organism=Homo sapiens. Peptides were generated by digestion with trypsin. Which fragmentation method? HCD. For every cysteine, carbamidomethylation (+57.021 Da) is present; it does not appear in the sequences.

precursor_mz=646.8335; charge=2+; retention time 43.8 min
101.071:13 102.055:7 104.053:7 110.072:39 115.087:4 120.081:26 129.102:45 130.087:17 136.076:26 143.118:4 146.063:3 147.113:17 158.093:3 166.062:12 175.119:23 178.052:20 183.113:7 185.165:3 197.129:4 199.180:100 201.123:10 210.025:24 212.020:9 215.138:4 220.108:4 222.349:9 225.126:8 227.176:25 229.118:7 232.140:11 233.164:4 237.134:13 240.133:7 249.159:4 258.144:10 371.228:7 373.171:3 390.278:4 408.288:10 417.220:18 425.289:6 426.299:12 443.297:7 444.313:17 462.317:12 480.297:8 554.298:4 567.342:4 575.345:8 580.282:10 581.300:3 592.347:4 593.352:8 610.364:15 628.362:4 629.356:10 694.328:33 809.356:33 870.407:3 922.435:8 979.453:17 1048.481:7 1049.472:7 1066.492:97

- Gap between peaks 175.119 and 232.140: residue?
  The gap is 57.021, which matches glycine (G), residue mass 57.021.

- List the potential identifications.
  LISGIDNYGQGR
Estimated probability: 0.99

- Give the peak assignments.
  y1 (175.12), y2 (232.14), y4 (417.22), y5 (580.28), y6 (694.33), y7 (809.36), y8 (922.44), y9 (979.45), y10 (1066.49), b2 (227.18), b4 (371.23), y1-NH3 (158.09), y10-H2O (1048.48), y10-NH3 (1049.47), a2 (199.18), int IS-H2O (183.11), int IS (201.12), int ID (229.12), int ISG-H2O (240.13), int ISG (258.14), int SGID (373.17), immonium Q (101.07), immonium Y (136.08)

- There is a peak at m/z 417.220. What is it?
  That's y4 at m/z 417.220, in other words the last 4 residues (GQGR), charge 1+.

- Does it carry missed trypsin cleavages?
  Missed sites: 0.

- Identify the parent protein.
  Integrator complex subunit 6-like (INTS6L, Q5JSJ4), residues 104 to 115.

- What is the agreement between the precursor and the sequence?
  Calculated m/z: 646.8333; error: +0.3 ppm.